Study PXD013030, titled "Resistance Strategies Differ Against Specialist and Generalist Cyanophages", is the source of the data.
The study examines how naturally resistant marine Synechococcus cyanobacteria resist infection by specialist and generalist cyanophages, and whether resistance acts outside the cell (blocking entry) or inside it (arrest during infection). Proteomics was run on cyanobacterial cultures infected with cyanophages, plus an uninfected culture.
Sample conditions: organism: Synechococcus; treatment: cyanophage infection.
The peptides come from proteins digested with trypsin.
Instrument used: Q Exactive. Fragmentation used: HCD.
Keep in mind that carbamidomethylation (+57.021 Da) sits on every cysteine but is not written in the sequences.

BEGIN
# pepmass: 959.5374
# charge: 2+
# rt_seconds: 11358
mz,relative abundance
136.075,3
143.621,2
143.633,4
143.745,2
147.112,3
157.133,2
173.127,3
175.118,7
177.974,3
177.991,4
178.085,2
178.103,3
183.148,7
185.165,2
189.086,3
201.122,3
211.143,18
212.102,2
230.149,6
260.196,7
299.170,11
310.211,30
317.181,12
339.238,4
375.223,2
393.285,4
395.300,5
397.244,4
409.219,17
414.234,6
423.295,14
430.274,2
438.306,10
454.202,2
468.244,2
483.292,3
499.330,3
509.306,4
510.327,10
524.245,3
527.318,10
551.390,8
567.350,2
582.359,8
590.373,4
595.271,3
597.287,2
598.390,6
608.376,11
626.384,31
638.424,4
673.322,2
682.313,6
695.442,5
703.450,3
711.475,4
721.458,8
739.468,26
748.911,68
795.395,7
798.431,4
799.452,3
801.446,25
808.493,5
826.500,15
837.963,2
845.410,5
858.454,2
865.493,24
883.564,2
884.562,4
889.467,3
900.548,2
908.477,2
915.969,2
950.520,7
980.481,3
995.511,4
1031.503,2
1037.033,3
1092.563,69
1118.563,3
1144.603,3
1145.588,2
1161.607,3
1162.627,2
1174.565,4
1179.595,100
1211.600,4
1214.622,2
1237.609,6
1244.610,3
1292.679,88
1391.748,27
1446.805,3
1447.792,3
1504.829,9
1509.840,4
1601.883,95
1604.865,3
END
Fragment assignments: 173.127 [internal IS-28], 175.118 [y1], 183.148 [internal PL-28], 189.086 [b2], 201.122 [internal IS], 211.143 [internal PL], 230.149 [internal TK], 299.170 [b3-18], 310.211 [internal PLV], 317.181 [b3], 339.238 [internal KPL], 397.244 [internal VISP], 409.219 [y3], 414.234 [b4], 423.295 [internal PLVI], 438.306 [internal KPLV], 509.306 [b5-18], 510.327 [internal PLVIS], 524.245 [y4], 527.318 [b5], 598.390 [a6], 608.376 [b6-18], 626.384 [b6], 682.313 [y6], 711.475 [a7], 721.458 [b7-18], 739.468 [b7], 795.395 [y7], 801.446 [y15^2], 808.493 [b8-18], 826.500 [b8], 865.493 [y16^2], 908.477 [y8], 950.520 [p-18^2], 995.511 [y9], 1092.563 [y10], 1179.595 [y11], 1292.679 [y12], 1391.748 [y13], 1504.829 [y14], 1509.840 [b15], 1601.883 [y15]
Top hit: STKPLVISPSILSADFSR
How sure: 99%
Alternative assignments: none close
PTMs: none | Error: +1.6 ppm | Cleavages seen: 14 of 17 | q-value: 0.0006